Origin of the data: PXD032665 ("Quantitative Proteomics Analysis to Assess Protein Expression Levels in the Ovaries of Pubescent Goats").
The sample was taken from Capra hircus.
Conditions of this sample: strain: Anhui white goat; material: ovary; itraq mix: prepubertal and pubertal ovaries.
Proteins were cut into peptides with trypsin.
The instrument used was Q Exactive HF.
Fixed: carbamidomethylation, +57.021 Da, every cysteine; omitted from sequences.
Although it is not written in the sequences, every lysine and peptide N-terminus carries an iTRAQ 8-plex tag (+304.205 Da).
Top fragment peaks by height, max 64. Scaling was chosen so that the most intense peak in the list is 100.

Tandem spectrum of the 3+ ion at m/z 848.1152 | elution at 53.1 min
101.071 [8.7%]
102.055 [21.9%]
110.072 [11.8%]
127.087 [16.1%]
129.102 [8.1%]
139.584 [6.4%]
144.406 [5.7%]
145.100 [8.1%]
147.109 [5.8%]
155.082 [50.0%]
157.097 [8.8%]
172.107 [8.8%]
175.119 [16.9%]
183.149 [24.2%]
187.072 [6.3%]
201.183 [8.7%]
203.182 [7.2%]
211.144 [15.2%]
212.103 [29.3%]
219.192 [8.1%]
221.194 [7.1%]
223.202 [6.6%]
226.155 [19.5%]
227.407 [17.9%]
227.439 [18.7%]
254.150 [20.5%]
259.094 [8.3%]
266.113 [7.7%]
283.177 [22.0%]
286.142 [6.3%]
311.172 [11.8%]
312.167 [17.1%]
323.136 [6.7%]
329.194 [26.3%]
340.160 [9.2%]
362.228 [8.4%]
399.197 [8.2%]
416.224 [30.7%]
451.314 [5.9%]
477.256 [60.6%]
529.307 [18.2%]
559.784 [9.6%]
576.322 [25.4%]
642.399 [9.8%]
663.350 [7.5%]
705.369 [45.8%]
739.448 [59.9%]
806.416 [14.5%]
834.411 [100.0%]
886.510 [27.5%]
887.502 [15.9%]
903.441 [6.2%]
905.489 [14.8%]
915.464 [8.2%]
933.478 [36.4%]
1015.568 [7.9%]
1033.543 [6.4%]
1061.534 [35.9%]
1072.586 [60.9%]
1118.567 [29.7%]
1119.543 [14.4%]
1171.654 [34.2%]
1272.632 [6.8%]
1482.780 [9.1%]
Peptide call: GDVEEVQGPGVVGEFPIISPGR (99%)
PTMs: only the fixed ones; Chemical formula: C106[13C]7H180N29[15N]O36; Precursor mass error: -5.7 ppm; Cleavages seen: 19 of 21; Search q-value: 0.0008; Order not shown by the fragments: P9-G10, P20-G21
Peak identities:
101.071 [8.7%] = imm Q
102.055 [21.9%] = imm E
110.072 [11.8%] = none
127.087 [16.1%] = internal-GP-CO
129.102 [8.1%] = internal-GV-CO
139.584 [6.4%] = none
144.406 [5.7%] = none
145.100 [8.1%] = none
147.109 [5.8%] = none
155.082 [50.0%] = internal-GP
157.097 [8.8%] = internal-GV
172.107 [8.8%] = none
175.119 [16.9%] = y1
183.149 [24.2%] = internal-PI-CO
187.072 [6.3%] = internal-GE
201.183 [8.7%] = none
203.182 [7.2%] = none
211.144 [15.2%] = internal-PI
212.103 [29.3%] = internal-GPG
219.192 [8.1%] = none
221.194 [7.1%] = none
223.202 [6.6%] = none
226.155 [19.5%] = none
227.407 [17.9%] = none
227.439 [18.7%] = none
254.150 [20.5%] = internal-PGV
259.094 [8.3%] = internal-EE
266.113 [7.7%] = none
283.177 [22.0%] = none
286.142 [6.3%] = none
311.172 [11.8%] = internal-GPGV
312.167 [17.1%] = y3-NH3
323.136 [6.7%] = none
329.194 [26.3%] = y3
340.160 [9.2%] = internal-QGPG
362.228 [8.4%] = b1
399.197 [8.2%] = y4-NH3
416.224 [30.7%] = y4
451.314 [5.9%] = none
477.256 [60.6%] = b2
529.307 [18.2%] = y5
559.784 [9.6%] = none
576.322 [25.4%] = b3
642.399 [9.8%] = y6
663.350 [7.5%] = none
705.369 [45.8%] = b4
739.448 [59.9%] = y7
806.416 [14.5%] = a5
834.411 [100.0%] = b5
886.510 [27.5%] = y8
887.502 [15.9%] = none
903.441 [6.2%] = none
905.489 [14.8%] = a6
915.464 [8.2%] = b6-H2O
933.478 [36.4%] = b6
1015.568 [7.9%] = y9
1033.543 [6.4%] = y20 2+
1061.534 [35.9%] = b7
1072.586 [60.9%] = y10
1118.567 [29.7%] = b8
1119.543 [14.4%] = none
1171.654 [34.2%] = y11
1272.632 [6.8%] = b10
1482.780 [9.1%] = none